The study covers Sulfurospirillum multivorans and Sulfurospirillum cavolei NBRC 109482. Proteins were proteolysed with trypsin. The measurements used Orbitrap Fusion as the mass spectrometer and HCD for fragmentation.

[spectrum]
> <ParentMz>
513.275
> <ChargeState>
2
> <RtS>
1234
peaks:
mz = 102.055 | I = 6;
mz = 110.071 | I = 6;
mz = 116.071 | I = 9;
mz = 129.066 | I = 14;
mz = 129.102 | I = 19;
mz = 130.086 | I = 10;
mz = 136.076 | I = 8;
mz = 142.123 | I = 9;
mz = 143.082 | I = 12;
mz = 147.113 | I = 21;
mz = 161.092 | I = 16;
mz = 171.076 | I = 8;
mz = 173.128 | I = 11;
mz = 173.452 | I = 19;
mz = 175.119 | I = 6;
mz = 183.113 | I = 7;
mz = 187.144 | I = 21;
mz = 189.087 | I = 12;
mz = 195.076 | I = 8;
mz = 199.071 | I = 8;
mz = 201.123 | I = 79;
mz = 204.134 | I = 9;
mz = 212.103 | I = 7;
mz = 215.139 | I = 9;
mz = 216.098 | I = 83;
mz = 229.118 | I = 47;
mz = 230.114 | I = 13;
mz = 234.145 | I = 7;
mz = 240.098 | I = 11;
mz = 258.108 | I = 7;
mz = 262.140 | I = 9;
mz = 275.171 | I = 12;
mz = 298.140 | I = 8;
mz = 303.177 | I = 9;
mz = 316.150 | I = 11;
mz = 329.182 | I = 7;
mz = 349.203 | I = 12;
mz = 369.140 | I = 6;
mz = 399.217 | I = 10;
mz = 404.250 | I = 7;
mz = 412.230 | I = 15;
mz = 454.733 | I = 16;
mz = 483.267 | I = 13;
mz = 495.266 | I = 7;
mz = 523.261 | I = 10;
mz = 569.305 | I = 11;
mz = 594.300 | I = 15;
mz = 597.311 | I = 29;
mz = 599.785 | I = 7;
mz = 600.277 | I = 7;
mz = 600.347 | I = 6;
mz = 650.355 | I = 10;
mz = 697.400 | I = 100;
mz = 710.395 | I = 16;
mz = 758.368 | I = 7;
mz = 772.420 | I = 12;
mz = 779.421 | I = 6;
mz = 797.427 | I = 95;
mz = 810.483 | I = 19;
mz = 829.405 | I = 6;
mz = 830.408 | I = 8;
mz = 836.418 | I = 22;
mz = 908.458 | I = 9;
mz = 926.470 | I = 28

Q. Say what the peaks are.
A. y8 (797.427); a2 (201.123); b2 (229.118); y6 (597.311); y9 (926.470); y1 (147.113); y1-H2O (129.102); y9-H2O++ (454.733); y7 (710.395); y4 (412.230); internal AG (129.066); y5 (483.267); y3 (275.171); b3 (316.150); y8++ (399.217); y1-NH3 (130.086); y2 (204.134); y9-H2O (908.458); b3-H2O (298.140); E immonium (102.055); y8-H2O (779.421); H immonium (110.071)

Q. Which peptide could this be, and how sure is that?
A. VESLNAHAGK 0.99

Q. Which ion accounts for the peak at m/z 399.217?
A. m/z 399.217 is labelled y8++, which refers to the last 8 residues (SLNAHAGK), charge 2+.

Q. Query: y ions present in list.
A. y1, y2, y3, y4, y5, y6, y7, y8 and y9.

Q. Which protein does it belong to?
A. Alanine--tRNA ligase (alaS, A0AA86AMV1, Sulfurospirillum multivorans), residues 729 to 738.

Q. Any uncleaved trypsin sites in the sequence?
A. No missed cleavages.